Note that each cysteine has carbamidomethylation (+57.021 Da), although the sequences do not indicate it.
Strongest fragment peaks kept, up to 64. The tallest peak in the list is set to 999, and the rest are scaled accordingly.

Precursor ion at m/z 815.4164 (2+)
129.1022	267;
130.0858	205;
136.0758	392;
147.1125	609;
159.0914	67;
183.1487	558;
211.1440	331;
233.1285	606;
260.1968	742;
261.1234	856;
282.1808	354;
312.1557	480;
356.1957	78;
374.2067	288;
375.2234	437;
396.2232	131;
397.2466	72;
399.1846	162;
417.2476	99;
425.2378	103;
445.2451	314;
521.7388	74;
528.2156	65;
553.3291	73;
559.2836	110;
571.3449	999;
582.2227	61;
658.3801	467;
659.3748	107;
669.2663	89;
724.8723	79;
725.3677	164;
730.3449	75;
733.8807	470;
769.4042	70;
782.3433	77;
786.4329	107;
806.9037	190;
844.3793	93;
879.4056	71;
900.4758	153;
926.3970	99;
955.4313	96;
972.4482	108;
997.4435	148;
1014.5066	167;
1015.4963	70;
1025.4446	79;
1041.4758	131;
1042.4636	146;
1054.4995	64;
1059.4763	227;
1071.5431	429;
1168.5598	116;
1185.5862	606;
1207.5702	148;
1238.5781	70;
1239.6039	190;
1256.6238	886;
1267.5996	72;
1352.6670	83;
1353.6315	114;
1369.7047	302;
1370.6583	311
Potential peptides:
1. YPIANGNNQSPVDIK [99%]
Formula: C71H112N20O24
Precursor error: +1.5 ppm
Intensity explained: 88%
Protein: Carbonic anhydrase 1 (CA1, P00915)
Taxon: Homo sapiens
Neutral mass: 1628.818 Da
Specificity: one end was not made by the enzyme
Residues the ladder does not order: P11-V12
Peak identities:
129.1022  y1-H2O
130.0858  y1-NH3
136.0758  immonium Y
147.1125  y1
183.1487  PI-CO internal
211.1440  PI internal
233.1285  a2
260.1968  y2
261.1234  b2
282.1808  PIA internal
312.1557  PVD internal
356.1957  b3-H2O
374.2067  b3
375.2234  y3
396.2232  PIAN internal
399.1846  SPVD internal
417.2476  a4
425.2378  PVDI internal
445.2451  b4
553.3291  y5-H2O
559.2836  b5
571.3449  y5
658.3801  y6
724.8723  y14-H2O²⁺
725.3677  y14-NH3²⁺
730.3449  b7
733.8807  y14²⁺
769.4042  y7-NH3
786.4329  y7
806.9037  precursor-NH3²⁺
900.4758  y8
955.4313  b9-NH3
972.4482  b9
1014.5066  y9
1041.4758  b10-H2O
1042.4636  b10-NH3
1059.4763  b10
1071.5431  y10
1168.5598  y11-NH3
1185.5862  y11
1238.5781  b12-NH3
1239.6039  y12-NH3
1256.6238  y12
1352.6670  y13-NH3
1369.7047  y13

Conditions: Source organism: Homo sapiens. Sample conditions: material: L-PRF conditioned medium; extract: conditioned medium, 3 kDa ultrafiltration. Enzyme: trypsin. The spectra come from LTQ Orbitrap Elite, and fragmentation was by HCD.